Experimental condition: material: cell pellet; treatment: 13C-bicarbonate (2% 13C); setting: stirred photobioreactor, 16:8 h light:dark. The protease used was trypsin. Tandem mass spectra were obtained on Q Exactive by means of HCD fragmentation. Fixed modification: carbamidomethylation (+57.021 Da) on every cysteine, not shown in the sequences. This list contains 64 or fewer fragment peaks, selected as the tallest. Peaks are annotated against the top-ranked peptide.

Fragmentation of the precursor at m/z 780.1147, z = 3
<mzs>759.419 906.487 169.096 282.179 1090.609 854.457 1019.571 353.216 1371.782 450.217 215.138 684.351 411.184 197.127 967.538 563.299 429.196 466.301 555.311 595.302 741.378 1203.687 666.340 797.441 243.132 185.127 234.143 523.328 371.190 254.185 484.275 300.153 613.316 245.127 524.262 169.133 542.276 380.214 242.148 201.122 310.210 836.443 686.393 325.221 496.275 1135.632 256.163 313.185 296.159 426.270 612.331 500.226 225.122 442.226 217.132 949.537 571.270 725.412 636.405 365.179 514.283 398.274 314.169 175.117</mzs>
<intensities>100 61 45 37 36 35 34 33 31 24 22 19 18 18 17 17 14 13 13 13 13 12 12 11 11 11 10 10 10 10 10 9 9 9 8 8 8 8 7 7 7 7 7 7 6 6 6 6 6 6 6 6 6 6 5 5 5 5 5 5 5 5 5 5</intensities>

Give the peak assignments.
234.143 y2, 450.217 y4, 563.299 y5, 759.419 y7, 380.214 y7^2, 906.487 y8, 1019.571 y9, 1090.609 y10, 1203.687 y11, 1371.782 y13, 686.393 y13^2, 300.153 b3, 429.196 b4, 542.276 b5, 613.316 b6, 684.351 b7, 797.441 b8, 854.457 b9, 967.538 b10, 1135.632 b12, 411.184 b4-18, 595.302 b6-18, 666.340 b7-18, 836.443 b9-18, 949.537 b10-18, 201.122 a2, 514.283 a5, 169.096 internal PA, 169.133 internal PV-28, 185.127 internal IA, 197.127 internal PV, 215.138 internal EI-28, 217.132 internal FP-28, 225.122 internal EI-18, 242.148 internal ALG, 243.132 internal EI, 245.127 internal FP, 256.163 internal IAA, 282.179 internal IPA, 296.159 internal AEI-18, 310.210 internal PVI, 313.185 internal AALG, 314.169 internal AEI, 353.216 internal PAIA, 466.301 internal PAIAL

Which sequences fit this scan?
#1 EVAEIAALGIPAIALFPVISESK 0.99

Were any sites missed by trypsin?
There are none.

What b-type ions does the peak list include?
b3, b4, b5, b6, b7, b8, b9, b10 and b12.

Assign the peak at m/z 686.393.
The peak at m/z 686.393 comes from y13^2, that is, the last 13 residues (PAIALFPVISESK), charge 2+.

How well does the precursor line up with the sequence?
Taking 780.1138 as the calculated m/z, the error equals +1.2 ppm.